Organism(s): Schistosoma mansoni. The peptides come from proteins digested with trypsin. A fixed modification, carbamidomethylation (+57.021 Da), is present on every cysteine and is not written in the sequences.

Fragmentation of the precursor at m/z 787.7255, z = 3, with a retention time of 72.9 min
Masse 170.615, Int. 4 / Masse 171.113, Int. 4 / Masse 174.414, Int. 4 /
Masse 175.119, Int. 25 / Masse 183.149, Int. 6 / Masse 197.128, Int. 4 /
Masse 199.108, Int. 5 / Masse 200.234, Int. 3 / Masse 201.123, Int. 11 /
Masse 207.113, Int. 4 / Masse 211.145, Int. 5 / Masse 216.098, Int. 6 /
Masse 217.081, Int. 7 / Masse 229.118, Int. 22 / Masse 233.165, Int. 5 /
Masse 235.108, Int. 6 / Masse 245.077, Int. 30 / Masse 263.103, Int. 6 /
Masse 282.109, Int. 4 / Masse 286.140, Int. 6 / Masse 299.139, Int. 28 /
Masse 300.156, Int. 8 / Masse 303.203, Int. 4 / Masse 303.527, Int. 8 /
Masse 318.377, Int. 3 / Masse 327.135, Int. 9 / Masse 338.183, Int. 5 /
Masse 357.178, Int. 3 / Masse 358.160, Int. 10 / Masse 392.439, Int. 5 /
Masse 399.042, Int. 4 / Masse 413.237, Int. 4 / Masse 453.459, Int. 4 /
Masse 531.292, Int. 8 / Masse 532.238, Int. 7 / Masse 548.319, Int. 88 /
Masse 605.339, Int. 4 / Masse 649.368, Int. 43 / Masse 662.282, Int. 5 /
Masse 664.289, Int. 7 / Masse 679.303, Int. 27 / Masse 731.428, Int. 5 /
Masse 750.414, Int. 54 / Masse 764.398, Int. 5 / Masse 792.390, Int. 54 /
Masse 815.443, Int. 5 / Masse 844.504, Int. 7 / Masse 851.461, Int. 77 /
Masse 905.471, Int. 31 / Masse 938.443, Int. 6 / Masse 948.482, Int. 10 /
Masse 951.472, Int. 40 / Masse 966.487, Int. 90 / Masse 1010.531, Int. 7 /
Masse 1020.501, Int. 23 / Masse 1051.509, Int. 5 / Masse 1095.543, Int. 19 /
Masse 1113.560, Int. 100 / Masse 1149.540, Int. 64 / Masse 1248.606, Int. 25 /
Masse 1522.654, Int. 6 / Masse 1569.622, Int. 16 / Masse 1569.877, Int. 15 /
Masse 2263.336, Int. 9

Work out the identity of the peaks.
175.119 y1 | 338.183 y2 | 548.319 y4 | 649.368 y5 | 750.414 y6 | 851.461 y7 | 966.487 y8 | 1113.560 y9 | 532.238 b5 | 679.303 b6 | 792.390 b7 | 905.471 b8 | 1020.501 b9 | 1149.540 b10 | 1248.606 b11 | 531.292 y4-NH3 | 948.482 y8-H2O | 1095.543 y9-H2O | 199.108 b2-NH3 | 662.282 b6-NH3 | 764.398 a7 | 183.149 int(PL-CO) | 201.123 int(ID-CO) | 211.145 int(PL) | 217.081 int(DT) | 229.118 int(ID) | 235.108 int(FD-CO) | 245.077 int(DE) | 263.103 int(FD) | 300.156 int(TTP) | 358.160 int(IDE) | 413.237 int(TTPL)

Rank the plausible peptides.
#1 KSDSNFIIDEVFDTTTPLYR 99%

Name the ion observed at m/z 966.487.
The peak at m/z 966.487 belongs to y8, i.e. the last 8 residues (DTTTPLYR), charge 1+.

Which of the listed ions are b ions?
b5, b6, b7, b8, b9, b10 and b11.

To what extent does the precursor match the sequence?
With a calculated m/z of 787.7251, the error comes to +0.5 ppm.